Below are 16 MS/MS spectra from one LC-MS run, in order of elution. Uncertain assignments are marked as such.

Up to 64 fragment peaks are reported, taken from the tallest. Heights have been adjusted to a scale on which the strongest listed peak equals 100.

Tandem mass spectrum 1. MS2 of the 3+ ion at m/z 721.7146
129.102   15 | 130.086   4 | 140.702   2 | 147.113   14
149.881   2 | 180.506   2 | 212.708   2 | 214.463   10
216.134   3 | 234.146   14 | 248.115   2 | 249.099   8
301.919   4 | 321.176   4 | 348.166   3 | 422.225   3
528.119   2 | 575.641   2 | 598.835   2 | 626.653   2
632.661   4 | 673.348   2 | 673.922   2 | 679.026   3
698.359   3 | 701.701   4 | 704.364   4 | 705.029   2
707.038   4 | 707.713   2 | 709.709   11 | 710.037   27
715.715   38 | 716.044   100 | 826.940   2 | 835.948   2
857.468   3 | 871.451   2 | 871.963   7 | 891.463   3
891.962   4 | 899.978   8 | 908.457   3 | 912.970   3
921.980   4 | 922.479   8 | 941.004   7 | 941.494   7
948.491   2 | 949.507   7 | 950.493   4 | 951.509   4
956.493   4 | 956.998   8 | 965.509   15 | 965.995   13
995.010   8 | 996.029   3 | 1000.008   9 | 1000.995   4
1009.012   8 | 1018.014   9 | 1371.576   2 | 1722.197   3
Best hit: QHVFLRTTGRQSATSATSSK
Confidence: very likely, 90%
Chemical formula: C90H151N31O31
Marked peaks: 147.113 is y1 +K | 234.146 is y2 +S | 321.176 is y3 +S | 422.225 is y4 +T | 899.978 is y17^2 | 949.507 is y18^2 +V | 679.026 is y19^3 +H | 598.835 is b10^2 | 835.948 is b15^2 | 871.451 is b16^2 +A | 921.980 is b17^2 +T | 1009.012 is b19^2 +SS | 129.102 is y1-18 | 130.086 is y1-17 | 216.134 is y2-18 | 891.463 is y17-17^2 | 941.004 is y18-17^2 | 248.115 is b2-18 | 249.099 is b2-17 | 348.166 is b3-17 | 826.940 is b15-18^2 | 912.970 is b17-18^2 | 956.493 is b18-18^2 | 1000.008 is b19-18^2 | 715.715 is precursor-18^3 | 716.044 is precursor-17^3 | 891.962 is y17-17^2 M+1 | 922.479 is b17^2 M+1 | 956.998 is b18-18^2 M+1

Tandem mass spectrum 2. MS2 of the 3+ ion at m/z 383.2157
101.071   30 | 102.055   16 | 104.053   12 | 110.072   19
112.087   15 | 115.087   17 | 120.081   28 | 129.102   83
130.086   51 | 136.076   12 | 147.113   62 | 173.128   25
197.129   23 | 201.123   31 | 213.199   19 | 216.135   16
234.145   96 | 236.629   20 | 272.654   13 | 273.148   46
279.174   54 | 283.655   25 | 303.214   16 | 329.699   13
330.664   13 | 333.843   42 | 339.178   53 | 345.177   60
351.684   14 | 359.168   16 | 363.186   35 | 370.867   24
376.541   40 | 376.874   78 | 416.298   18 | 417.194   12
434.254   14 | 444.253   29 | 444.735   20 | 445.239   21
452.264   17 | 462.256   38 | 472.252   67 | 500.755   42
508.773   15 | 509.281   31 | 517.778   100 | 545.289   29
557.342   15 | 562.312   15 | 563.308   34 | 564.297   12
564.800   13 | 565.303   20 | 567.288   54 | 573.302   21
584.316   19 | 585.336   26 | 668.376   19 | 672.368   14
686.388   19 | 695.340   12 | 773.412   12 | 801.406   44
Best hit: LSRDITVESK
Confidence: near certain, 99%
Chemical formula: C48H86N14O18
Marked peaks: 147.113 is y1 +K | 234.145 is y2 +S | 363.186 is y3 +E | 462.256 is y4 +V | 563.308 is y5 +T | 517.778 is y9^2 | 201.123 is b2 +LS | 472.252 is b4 +RD | 236.629 is b4^2 | 585.336 is b5 +I | 686.388 is b6 +T | 129.102 is y1-18 | 130.086 is y1-17 | 216.135 is y2-18 | 345.177 is y3-18 | 545.289 is y5-18 | 273.148 is y5-18^2 | 508.773 is y9-18^2 | 668.376 is b6-18 | 173.128 is a2 | 444.253 is a4 | 557.342 is a5 | 359.168 is internal SRD | 102.055 is imm(E) | 112.087 is imm(R-17)

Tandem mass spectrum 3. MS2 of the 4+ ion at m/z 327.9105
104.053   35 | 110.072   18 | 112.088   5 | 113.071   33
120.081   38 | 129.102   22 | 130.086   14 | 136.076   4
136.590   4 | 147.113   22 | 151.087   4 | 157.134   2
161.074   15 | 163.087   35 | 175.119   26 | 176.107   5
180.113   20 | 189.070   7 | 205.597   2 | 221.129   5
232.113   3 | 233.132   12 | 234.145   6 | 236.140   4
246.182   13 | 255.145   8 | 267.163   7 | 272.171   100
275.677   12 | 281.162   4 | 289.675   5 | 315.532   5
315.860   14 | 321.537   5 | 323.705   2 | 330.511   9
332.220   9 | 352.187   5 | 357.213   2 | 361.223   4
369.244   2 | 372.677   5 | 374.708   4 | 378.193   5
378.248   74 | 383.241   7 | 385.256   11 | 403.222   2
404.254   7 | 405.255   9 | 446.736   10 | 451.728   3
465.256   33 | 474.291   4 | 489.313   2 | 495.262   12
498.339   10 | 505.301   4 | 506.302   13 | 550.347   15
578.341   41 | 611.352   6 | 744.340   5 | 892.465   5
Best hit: MGMPSGHHVEVK
Confidence: near certain, 99%
Chemical formula: C55H89N17O16S2
Marked peaks: 147.113 is y1 +K | 246.182 is y2 +V | 474.291 is y4 +VE | 611.352 is y5 +H | 374.708 is y6^2 +H | 403.222 is y7^2 +G | 892.465 is y8 +S | 446.736 is y8^2 | 495.262 is y9^2 +P | 330.511 is y9^3 | 189.070 is b2 +MG | 129.102 is y1-18 | 130.086 is y1-17 | 357.213 is y3-18 | 161.074 is a2 | 104.053 is imm(M) | 110.072 is imm(H)

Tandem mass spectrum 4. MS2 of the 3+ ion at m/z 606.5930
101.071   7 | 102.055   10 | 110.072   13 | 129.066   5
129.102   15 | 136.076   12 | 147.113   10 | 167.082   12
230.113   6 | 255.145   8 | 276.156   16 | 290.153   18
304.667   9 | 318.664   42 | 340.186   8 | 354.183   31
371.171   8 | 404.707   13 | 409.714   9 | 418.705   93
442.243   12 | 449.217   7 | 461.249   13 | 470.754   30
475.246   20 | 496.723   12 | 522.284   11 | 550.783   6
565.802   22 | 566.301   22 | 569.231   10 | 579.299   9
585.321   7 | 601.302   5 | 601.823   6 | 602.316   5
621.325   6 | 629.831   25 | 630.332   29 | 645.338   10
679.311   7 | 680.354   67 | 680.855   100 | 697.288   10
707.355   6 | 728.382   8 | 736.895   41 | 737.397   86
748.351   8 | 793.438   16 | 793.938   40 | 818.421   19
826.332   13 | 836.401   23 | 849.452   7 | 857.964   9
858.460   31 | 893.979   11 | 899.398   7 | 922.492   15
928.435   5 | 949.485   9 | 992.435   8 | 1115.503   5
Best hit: HSQTDQEPM[Oxidation]CPVGMNK
Confidence: very likely, 90%
Chemical formula: C72H116N22O27S3
Marked peaks: 147.113 is y1 +K | 449.217 is y4 +GMN | 645.338 is y6 +PV | 748.351 is y7 +C | 992.435 is y9 +PM[Oxidation] | 496.723 is y9^2 | 569.231 is b5 | 697.288 is b6 +Q | 826.332 is b7 +E | 129.102 is y1-18 | 928.435 is y9-64 | 101.071 is imm(Q) | 102.055 is imm(E) | 110.072 is imm(H)
Likely interfering peptide: ARVDHGAEIITQSPSRSSVASPR, 4+, precursor 606.07. Ions: 442.243 is b4 | 579.299 is b5 | 707.355 is b7 | 836.401 is b8 | 949.485 is b9

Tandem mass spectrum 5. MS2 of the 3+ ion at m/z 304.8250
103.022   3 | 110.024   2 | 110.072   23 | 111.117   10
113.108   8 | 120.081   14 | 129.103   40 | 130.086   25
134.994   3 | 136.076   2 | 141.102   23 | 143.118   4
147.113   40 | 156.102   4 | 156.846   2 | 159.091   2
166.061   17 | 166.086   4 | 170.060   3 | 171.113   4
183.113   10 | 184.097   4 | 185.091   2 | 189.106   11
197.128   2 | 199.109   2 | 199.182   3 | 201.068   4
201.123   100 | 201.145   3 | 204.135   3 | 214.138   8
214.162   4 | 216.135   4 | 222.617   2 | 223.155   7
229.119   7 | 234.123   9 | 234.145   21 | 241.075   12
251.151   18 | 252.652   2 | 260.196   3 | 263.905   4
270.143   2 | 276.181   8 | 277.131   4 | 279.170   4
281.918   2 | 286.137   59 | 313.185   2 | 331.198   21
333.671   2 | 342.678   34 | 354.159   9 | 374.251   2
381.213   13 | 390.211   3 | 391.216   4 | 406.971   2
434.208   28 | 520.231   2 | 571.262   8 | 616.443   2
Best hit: DLLHCPSK
Confidence: near certain, 99%
Chemical formula: C39H65N11O12S
Marked peaks: 147.113 is y1 +K | 234.145 is y2 +S | 331.198 is y3 +P | 434.208 is y4 +C | 571.262 is y5 +H | 286.137 is y5^2 | 342.678 is y6^2 +L | 229.119 is b2 +DL | 129.103 is y1-18 | 130.086 is y1-17 | 216.135 is y2-18 | 313.185 is y3-18 | 277.131 is y5-18^2 | 333.671 is y6-18^2 | 390.211 is y7-18^2 | 201.123 is a2 | 185.091 is internal PS | 201.068 is internal CP | 223.155 is internal LH-28 | 241.075 is internal HC | 251.151 is internal LH | 354.159 is internal LHC | 110.072 is imm(H)

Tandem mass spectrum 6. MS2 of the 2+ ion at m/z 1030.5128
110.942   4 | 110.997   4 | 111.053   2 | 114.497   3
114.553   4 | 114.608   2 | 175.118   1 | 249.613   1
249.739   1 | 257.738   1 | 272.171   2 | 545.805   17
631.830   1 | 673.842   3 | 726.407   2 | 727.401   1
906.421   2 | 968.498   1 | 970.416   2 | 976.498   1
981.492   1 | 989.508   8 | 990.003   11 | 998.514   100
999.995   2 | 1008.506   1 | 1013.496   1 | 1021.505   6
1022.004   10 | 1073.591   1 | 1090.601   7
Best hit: YLATASTM[Oxidation]DHARHGFLPR
Confidence: toss-up, 60%
Marked peaks: 175.118 is y1 +R | 272.171 is y2 +P | 726.407 is y6 | 1090.601 is y9 +HAR | 545.805 is y9^2 | 970.416 is b9 | 906.421 is b9-64 | 998.514 is precursor-64^2 | 1021.505 is precursor-18^2 | 1022.004 is precursor-17^2

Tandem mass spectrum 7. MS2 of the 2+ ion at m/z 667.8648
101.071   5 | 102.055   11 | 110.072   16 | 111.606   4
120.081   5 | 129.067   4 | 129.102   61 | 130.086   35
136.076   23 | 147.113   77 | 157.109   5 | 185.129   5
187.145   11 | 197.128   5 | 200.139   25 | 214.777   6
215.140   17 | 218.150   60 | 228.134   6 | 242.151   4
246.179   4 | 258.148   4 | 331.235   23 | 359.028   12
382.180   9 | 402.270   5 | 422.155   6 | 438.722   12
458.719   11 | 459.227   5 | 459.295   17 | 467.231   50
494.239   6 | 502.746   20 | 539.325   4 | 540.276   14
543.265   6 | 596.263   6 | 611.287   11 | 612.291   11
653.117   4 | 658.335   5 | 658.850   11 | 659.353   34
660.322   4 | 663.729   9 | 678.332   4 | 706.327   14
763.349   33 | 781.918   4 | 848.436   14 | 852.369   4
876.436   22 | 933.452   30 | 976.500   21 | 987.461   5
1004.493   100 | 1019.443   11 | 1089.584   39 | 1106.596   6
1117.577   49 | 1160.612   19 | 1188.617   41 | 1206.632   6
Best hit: RNSNAYGIGALAK
Confidence: near certain, 99%
Chemical formula: C57H95N19O18
Marked peaks: 147.113 is y1 +K | 218.150 is y2 +A | 331.235 is y3 +L | 402.270 is y4 +A | 459.295 is y5 +G | 543.265 is b5 | 706.327 is b6 +Y | 763.349 is b7 +G | 382.180 is b7^2 | 876.436 is b8 +I | 438.722 is b8^2 | 933.452 is b9 +G | 467.231 is b9^2 | 1004.493 is b10 +A | 502.746 is b10^2 | 1117.577 is b11 +L | 1188.617 is b12 +A | 129.102 is y1-18 | 130.086 is y1-17 | 200.139 is y2-18 | 1160.612 is y12-18 | 458.719 is b9-17^2 | 987.461 is b10-17 | 494.239 is b10-17^2 | 678.332 is a6 | 848.436 is a8 | 976.500 is a10 | 1089.584 is a11 | 659.353 is precursor-17^2 | 101.071 is internal GA-28 | 129.067 is internal GA | 185.129 is internal AL | 228.134 is internal GIG | 242.151 is internal IGA | 136.076 is imm(Y)

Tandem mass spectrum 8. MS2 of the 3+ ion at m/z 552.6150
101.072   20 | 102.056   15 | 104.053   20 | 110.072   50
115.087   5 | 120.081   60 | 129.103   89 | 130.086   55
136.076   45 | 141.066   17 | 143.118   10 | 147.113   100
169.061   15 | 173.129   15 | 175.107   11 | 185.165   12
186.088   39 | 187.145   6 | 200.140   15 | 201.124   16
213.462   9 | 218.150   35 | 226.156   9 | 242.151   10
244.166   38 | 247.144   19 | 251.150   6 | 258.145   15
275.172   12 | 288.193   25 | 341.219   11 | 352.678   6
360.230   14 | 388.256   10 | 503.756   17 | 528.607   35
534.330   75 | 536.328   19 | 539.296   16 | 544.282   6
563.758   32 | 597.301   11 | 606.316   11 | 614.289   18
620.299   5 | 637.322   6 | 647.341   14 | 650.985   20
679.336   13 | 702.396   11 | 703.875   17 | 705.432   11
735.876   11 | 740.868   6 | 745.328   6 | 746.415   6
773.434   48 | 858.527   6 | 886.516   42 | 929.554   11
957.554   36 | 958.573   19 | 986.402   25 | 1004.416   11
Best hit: ANIM[Oxidation]RM[Oxidation]SDGLFLQK
Confidence: very likely, 90%
Chemical formula: C70H118N20O22S2
Marked peaks: 147.113 is y1 +K | 275.172 is y2 +Q | 388.256 is y3 +L | 705.432 is y6 +GLF | 679.336 is y11^2 | 735.876 is y12^2 +I | 186.088 is b2 +AN | 129.103 is y1-18 | 130.086 is y1-17 | 258.145 is y2-17 | 597.301 is y10-17^2 | 703.875 is y12-64^2 | 169.061 is b2-17 | 101.072 is imm(Q) | 104.053 is imm(M) | 120.081 is imm(F)

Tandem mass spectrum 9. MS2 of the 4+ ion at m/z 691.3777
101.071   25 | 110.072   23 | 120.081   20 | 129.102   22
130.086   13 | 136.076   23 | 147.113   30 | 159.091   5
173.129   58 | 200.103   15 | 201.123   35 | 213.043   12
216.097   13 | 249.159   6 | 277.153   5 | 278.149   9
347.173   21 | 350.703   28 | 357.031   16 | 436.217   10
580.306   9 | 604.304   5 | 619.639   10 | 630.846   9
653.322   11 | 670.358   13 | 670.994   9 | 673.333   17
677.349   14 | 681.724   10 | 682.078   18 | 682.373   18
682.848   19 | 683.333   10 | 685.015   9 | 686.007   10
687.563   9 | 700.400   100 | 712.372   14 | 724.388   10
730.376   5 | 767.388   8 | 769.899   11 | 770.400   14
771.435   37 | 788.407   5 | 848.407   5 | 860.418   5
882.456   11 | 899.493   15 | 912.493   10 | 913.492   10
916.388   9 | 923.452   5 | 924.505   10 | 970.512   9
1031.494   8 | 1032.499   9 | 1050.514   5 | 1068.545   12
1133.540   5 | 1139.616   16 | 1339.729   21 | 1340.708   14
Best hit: SISQTVTGRPLQAPPTSAAQAPAQGLSK
Confidence: toss-up, 60%
Marked peaks: 147.113 is y1 +K | 700.400 is y7 | 350.703 is y7^2 | 771.435 is y8 +A | 899.493 is y9 +Q | 712.372 is y15^2 | 201.123 is b2 +SI | 1339.729 is b13 | 129.102 is y1-18 | 130.086 is y1-17 | 882.456 is y9-17 | 912.493 is b9-18 | 173.129 is a2 | 101.071 is imm(Q) | 913.492 is b9-18 M+1

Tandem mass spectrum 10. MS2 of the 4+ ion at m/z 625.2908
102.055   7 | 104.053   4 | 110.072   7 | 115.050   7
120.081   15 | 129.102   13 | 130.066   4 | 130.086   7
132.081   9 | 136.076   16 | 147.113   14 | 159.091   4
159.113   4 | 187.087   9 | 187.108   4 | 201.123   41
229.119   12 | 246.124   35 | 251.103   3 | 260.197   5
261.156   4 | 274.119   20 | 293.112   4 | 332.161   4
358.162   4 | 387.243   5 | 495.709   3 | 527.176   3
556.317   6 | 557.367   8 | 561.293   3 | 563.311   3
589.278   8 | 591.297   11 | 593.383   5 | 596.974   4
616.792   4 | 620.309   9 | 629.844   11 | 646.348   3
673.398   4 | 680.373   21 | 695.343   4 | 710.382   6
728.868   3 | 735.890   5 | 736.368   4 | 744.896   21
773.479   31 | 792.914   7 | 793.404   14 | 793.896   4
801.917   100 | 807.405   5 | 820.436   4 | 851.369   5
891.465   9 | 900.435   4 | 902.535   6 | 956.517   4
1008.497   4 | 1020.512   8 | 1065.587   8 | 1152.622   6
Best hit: MRETAFDEEMHLPRAYMENK
Confidence: very likely, 90%
Chemical formula: C106H164N30O34S3
Marked peaks: 147.113 is y1 +K | 261.156 is y2 +N | 1008.497 is y8 | 561.293 is y9^2 +L | 695.343 is y11^2 +MH | 589.278 is b5 | 851.369 is b7 +FD | 129.102 is y1-18 | 130.086 is y1-17 | 102.055 is imm(E) | 104.053 is imm(M) | 110.072 is imm(H) | 120.081 is imm(F) | 136.076 is imm(Y)

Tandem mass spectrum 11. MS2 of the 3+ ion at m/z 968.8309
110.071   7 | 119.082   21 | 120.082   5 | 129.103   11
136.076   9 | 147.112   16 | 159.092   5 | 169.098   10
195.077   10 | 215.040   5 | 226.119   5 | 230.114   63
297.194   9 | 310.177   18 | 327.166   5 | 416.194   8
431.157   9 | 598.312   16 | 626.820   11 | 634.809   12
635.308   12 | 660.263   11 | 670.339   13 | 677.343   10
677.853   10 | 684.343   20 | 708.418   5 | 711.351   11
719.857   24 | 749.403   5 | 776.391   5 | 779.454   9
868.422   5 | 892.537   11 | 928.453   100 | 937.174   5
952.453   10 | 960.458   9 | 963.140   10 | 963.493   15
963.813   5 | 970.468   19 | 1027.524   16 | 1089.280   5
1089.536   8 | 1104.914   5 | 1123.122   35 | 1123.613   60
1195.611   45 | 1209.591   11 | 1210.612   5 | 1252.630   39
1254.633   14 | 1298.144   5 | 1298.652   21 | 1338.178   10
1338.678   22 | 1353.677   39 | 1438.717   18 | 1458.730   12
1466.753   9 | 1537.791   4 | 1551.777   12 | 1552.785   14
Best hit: TQWEDPRLQNVAITGPAVPYSRDYK
Confidence: near certain, 99%
Chemical formula: C130H198N36O40
Marked peaks: 147.112 is y1 +K | 310.177 is y2 +Y | 928.453 is y7 | 1027.524 is y8 +V | 1195.611 is y10 +PA | 598.312 is y10^2 | 1252.630 is y11 +G | 626.820 is y11^2 | 1353.677 is y12 +T | 677.343 is y12^2 | 1466.753 is y13 +I | 1537.791 is y14 +A | 1123.122 is y20^2 | 1338.178 is y23^2 +WED | 230.114 is b2 +TQ | 416.194 is b3 +W | 660.263 is b5 +ED | 634.809 is b10^2 | 684.343 is b11^2 +V | 1438.717 is b12 +A | 719.857 is b12^2 | 1551.777 is b13 +I | 776.391 is b13^2 | 1298.144 is b23^2 | 129.103 is y1-18 | 711.351 is b12-17^2 | 963.140 is precursor-17^3 | 169.098 is internal PA | 226.119 is internal GPA | 327.166 is internal TGPA | 431.157 is internal WED | 708.418 is internal PRLQNV | 136.076 is imm(Y) | 159.092 is imm(W) | 635.308 is b10^2 M+1 | 1338.678 is y23^2 M+1 | 1552.785 is b13 M+1

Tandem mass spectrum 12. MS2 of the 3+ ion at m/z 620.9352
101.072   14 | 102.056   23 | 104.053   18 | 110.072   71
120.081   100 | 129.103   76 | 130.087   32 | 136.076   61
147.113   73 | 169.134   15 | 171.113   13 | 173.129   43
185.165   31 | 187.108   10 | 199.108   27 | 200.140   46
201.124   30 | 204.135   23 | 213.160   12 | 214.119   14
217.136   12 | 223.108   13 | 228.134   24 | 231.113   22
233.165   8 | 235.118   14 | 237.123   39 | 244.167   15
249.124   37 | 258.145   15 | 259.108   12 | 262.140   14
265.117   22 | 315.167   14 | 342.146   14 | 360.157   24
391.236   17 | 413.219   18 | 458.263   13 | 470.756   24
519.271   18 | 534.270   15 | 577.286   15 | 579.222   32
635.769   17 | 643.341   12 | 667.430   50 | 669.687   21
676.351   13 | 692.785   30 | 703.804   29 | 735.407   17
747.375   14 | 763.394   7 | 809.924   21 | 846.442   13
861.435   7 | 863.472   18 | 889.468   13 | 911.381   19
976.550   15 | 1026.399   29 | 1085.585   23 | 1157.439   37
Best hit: EFTVNIMDTCERCDGK
Confidence: very likely, 90%
Chemical formula: C75H121N21O28S3
Marked peaks: 147.113 is y1 +K | 204.135 is y2 +G | 911.381 is y8 | 1026.399 is y9 +D | 1157.439 is y10 +M | 579.222 is y10^2 | 635.769 is y11^2 +I | 692.785 is y12^2 +N | 129.103 is y1-18 | 130.087 is y1-17 | 187.108 is y2-17 | 259.108 is b2-18 | 360.157 is b3-18 | 102.056 is a1 | 249.124 is a2 | 315.167 is internal TVN | 104.053 is imm(M) | 120.081 is imm(F)

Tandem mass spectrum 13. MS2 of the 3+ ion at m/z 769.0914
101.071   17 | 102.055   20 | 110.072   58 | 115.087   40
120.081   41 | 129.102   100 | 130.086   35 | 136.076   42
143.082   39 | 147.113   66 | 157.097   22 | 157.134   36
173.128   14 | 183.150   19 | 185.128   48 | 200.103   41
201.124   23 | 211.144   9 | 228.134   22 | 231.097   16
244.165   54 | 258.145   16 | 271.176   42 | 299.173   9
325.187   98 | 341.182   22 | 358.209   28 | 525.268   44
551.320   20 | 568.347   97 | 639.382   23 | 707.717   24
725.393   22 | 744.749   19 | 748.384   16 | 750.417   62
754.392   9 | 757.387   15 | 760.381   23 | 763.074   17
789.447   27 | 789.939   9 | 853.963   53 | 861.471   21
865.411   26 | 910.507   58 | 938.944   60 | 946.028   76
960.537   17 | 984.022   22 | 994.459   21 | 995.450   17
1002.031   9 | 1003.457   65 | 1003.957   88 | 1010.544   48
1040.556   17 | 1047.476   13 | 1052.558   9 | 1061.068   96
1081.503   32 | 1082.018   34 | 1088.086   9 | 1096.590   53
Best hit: IATEAIENFRTVVSLTREQK
Confidence: near certain, 99%
Chemical formula: C100H169N29O33
Marked peaks: 147.113 is y1 +K | 861.471 is y7 | 960.537 is y8 +V | 789.447 is y13^2 | 853.963 is y14^2 +E | 910.507 is y15^2 +I | 946.028 is y16^2 +A | 1010.544 is y17^2 +E | 1061.068 is y18^2 +T | 707.717 is y18^3 | 1096.590 is y19^2 +A | 185.128 is b2 +IA | 129.102 is y1-18 | 130.086 is y1-17 | 258.145 is y2-17 | 1002.031 is y17-17^2 | 1052.558 is y18-17^2 | 1088.086 is y19-17^2 | 157.134 is a2 | 763.074 is precursor-18^3 | 101.071 is imm(Q) | 102.055 is imm(E) | 120.081 is imm(F)

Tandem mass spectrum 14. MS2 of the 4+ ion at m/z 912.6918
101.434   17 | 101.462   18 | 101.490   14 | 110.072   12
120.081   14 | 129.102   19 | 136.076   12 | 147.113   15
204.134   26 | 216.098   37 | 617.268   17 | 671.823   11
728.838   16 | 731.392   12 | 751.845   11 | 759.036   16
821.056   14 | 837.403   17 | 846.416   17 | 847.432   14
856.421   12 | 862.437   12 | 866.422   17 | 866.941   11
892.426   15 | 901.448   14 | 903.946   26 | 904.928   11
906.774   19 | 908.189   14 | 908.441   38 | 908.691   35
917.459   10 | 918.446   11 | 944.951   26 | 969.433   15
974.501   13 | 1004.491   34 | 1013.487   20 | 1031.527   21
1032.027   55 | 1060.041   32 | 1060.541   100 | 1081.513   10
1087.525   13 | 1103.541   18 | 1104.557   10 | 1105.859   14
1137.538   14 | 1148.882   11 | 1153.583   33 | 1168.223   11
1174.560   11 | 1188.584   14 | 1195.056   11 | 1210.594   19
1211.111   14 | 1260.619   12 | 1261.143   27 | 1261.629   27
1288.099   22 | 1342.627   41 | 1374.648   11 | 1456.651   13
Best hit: SFRQPGTSLVDADTFHHQVRDDIFSSLEEEGK
Confidence: very likely, 90%
Chemical formula: C158H239N45O55
Marked peaks: 147.113 is y1 +K | 204.134 is y2 +G | 944.951 is y16^2 | 1013.487 is y17^2 +H | 1137.538 is y19^2 +TF | 1195.056 is y20^2 +D | 1288.099 is y22^2 +DA | 974.501 is b9 | 1188.584 is b11 +VD | 1374.648 is b13 +AD | 837.403 is b22^3 | 1105.859 is b29^3 | 1148.882 is b30^3 +E | 129.102 is y1-18 | 1004.491 is y17-18^2 | 908.189 is precursor-18^4 | 908.441 is precursor-17^4 | 110.072 is imm(H) | 120.081 is imm(F) | 908.691 is precursor-17^4 M+1
Likely interfering peptide: SQTNWGPGESFRTALVSADGEEVAVK, 3+, precursor 912.45. Ions: 216.098 is b2 | 617.268 is b5 | 731.392 is y7 | 846.416 is y8 | 917.459 is y9

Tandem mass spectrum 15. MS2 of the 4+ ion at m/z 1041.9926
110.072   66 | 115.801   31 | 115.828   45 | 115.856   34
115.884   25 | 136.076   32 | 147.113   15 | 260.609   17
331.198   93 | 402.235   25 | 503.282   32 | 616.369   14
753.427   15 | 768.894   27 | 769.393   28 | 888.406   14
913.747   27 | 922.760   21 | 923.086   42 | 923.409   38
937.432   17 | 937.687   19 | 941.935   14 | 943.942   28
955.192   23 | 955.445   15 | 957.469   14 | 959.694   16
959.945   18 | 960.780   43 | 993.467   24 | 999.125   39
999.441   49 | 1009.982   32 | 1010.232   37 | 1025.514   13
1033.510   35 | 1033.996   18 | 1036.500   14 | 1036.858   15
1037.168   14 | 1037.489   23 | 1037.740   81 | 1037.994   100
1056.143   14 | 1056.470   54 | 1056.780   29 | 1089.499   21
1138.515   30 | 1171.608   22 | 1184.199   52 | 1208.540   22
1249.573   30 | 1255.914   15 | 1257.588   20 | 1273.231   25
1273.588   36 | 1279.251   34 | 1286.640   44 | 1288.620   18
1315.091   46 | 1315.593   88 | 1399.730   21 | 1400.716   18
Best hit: EGVRTYGFRSPQETYDVYCYVDHLDGDVFHITAPSK
Confidence: very likely, 90%
Chemical formula: C187H270N48O59S
Marked peaks: 147.113 is y1 +K | 331.198 is y3 +PS | 402.235 is y4 +A | 503.282 is y5 +T | 616.369 is y6 +I | 753.427 is y7 +H | 1171.608 is y11 | 1286.640 is y12 +D | 1399.730 is y13 +L | 768.894 is y14^2 +H | 957.469 is y17^2 +YVD | 943.942 is b16^2 | 993.467 is b17^2 +V | 1257.588 is b21^2 | 1315.091 is b22^2 +D | 922.760 is b23^3 +H | 1056.143 is b27^3 | 1037.489 is precursor-18^4 | 1037.740 is precursor-17^4 | 110.072 is imm(H) | 136.076 is imm(Y) | 769.393 is y14^2 M+1 | 923.086 is b23^3 M+1 | 1037.994 is precursor-17^4 M+1 | 1315.593 is b22^2 M+1

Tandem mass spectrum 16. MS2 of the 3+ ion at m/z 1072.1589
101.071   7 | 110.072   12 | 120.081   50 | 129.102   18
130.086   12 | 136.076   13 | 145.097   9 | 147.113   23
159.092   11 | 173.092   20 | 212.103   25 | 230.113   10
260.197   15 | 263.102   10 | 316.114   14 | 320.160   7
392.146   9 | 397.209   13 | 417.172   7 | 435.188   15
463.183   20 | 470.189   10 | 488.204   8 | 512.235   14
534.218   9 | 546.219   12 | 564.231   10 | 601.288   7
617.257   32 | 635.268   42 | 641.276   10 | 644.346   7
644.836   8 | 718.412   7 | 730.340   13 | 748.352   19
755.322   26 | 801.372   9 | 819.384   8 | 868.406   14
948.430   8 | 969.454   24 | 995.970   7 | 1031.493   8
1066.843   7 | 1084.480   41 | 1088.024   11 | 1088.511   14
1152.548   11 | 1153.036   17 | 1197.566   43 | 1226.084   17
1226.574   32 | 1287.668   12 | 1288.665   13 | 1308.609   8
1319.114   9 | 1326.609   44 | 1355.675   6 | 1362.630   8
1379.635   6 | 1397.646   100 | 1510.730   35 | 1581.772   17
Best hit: ASAFNSWFENAEEDLTDPVRCNSLEEIK
Confidence: very likely, 90%
Chemical formula: C139H208N36O50S
Marked peaks: 147.113 is y1 +K | 260.197 is y2 +I | 718.412 is y6 | 1287.668 is y11 | 644.346 is y11^2 | 1088.024 is y19^2 | 1152.548 is y20^2 +E | 1226.084 is y21^2 +F | 1319.114 is y22^2 +W | 1362.630 is y23^2 +S | 230.113 is b3 +ASA | 129.102 is y1-18 | 130.086 is y1-17 | 212.103 is b3-18 | 120.081 is imm(F) | 159.092 is imm(W) | 1288.665 is y11 M+1

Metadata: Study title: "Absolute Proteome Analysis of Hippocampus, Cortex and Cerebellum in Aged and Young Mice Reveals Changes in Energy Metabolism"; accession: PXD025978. Sample organism: Mus musculus. Digestion was done with trypsin. Data were collected with HCD fragmentation on Q Exactive HF.